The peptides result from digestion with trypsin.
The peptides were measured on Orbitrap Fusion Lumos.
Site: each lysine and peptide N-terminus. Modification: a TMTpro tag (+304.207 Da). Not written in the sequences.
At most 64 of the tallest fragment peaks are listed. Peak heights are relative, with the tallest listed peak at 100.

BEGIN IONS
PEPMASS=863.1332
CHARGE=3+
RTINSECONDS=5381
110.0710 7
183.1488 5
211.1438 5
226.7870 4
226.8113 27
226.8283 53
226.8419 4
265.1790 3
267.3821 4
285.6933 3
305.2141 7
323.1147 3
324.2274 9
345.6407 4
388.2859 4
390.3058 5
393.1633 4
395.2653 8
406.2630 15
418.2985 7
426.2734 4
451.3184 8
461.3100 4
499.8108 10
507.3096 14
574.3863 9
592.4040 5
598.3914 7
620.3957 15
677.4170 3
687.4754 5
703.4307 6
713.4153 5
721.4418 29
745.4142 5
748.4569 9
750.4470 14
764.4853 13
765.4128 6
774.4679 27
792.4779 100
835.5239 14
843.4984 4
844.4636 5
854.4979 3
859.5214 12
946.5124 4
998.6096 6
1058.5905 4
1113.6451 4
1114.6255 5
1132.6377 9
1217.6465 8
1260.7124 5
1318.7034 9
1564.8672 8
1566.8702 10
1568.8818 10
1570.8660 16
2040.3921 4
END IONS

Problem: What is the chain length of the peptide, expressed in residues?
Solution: Peptide length = 17 residues.

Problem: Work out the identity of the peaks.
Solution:
| m/z | ion |
|---|---|
| 451.3184 | y1 |
| 598.3914 | y2 |
| 713.4153 | y3 |
| 844.4636 | y4 |
| 1058.5905 | y6 |
| 1318.7034 | y8 |
| 418.2985 | b1 |
| 574.3863 | b3 |
| 687.4754 | b4 |
| 859.5214 | b6 |
| 1132.6377 | b8 |
| 765.4128 | b11^2 |
| 1114.6255 | b8-H2O |
| 390.3058 | a1 |
| 110.0710 | immonium H |
| 305.2141 | whole tag |

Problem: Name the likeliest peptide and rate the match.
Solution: LGVLGDWSHPYLTMDFK
Probability correct: 0.99

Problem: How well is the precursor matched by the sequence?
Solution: theoretical_mz=863.1340; error=-0.9 ppm.

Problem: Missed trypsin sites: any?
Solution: Zero.

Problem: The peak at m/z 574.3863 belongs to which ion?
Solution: m/z 574.3863 is assigned as b3, that is, the first 3 residues (LGV), charge 1+.

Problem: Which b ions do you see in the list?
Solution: b1, b3, b4, b6, b8 and b11.